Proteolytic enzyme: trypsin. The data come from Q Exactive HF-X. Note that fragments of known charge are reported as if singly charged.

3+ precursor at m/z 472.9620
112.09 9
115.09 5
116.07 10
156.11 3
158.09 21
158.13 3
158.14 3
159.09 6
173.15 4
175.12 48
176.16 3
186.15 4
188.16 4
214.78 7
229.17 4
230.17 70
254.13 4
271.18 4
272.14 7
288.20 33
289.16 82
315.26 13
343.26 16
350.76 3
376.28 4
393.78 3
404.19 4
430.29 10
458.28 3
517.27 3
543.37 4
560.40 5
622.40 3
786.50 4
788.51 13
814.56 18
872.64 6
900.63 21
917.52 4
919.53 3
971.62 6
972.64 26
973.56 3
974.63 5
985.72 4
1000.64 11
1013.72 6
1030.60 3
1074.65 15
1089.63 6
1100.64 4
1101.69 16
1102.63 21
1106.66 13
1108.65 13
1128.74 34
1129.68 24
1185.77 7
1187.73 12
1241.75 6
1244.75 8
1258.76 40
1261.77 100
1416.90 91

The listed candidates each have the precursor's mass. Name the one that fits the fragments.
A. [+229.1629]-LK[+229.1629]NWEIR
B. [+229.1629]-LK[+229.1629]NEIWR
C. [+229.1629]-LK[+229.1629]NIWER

A, sequence [+229.1629]-LK[+229.1629]NWEIR.

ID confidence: very high
Identified fragments: 112.09 Imm-R-17, 158.09 y_1-17, 159.09 Imm-W, 175.12 y_1, 230.17 cleaved tag, 271.18 y_2-17, 288.20 y_2, 315.26 a_1, 343.26 b_1, 350.76 b_2^2, 814.56 b_3, 972.64 a_4, 1000.64 b_4, 1101.69 a_5, 1129.68 b_5